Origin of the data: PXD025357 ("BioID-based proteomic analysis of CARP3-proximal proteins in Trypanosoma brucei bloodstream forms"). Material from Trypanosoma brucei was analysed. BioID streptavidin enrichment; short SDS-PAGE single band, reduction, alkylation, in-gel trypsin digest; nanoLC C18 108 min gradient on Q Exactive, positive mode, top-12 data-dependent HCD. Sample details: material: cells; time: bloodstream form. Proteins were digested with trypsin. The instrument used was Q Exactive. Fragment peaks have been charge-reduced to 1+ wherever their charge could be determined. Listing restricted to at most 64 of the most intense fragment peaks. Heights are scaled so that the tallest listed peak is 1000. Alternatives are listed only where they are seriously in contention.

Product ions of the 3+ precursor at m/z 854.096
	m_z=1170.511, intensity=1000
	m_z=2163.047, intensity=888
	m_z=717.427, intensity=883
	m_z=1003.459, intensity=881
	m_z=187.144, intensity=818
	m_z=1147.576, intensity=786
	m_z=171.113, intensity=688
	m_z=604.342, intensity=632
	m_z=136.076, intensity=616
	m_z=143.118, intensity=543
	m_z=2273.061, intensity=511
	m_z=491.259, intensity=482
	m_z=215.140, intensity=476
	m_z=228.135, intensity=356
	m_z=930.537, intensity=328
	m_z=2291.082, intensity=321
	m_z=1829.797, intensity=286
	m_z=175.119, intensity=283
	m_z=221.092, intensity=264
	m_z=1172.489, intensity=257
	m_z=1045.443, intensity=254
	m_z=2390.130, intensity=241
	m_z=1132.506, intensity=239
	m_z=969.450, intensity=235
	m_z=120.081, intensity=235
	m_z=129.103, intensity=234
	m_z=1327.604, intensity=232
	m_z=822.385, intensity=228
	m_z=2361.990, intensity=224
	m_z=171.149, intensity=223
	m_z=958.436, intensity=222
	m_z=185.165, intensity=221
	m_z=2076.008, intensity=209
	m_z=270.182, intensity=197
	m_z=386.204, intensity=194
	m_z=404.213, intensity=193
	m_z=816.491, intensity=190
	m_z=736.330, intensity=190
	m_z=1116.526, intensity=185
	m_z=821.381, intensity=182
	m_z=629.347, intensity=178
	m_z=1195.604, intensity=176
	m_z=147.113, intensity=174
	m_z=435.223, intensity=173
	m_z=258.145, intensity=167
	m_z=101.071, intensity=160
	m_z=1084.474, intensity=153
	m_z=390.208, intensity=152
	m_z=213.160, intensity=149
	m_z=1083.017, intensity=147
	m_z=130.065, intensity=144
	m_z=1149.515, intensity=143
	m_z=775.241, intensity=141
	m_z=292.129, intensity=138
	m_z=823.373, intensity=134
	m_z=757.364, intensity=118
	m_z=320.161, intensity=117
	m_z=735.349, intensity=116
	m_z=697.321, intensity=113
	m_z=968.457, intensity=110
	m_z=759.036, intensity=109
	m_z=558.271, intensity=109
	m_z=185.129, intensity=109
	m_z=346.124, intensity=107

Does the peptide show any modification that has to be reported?
None to report.

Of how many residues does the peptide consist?
23 amino acid residues.

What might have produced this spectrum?
AVVQSDEEEASKDELNVIITSQR 0.99

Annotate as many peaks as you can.
ion	m/z
y19	2163.047
y6	717.427
b2	171.113
y5	604.342
a2	143.118
y4	491.259
y8	930.537
y20	2291.082
y1	175.119
y18	2076.008
b3	270.182
y7	816.491
y21^2	1195.604
imm Q	101.071
y3	390.208

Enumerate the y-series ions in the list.
y1, y3, y4, y5, y6, y7, y8, y18, y19, y20 and y21.

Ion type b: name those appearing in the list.
b2 and b3.

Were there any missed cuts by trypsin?
Cleavage did not occur after K12; the total is 1.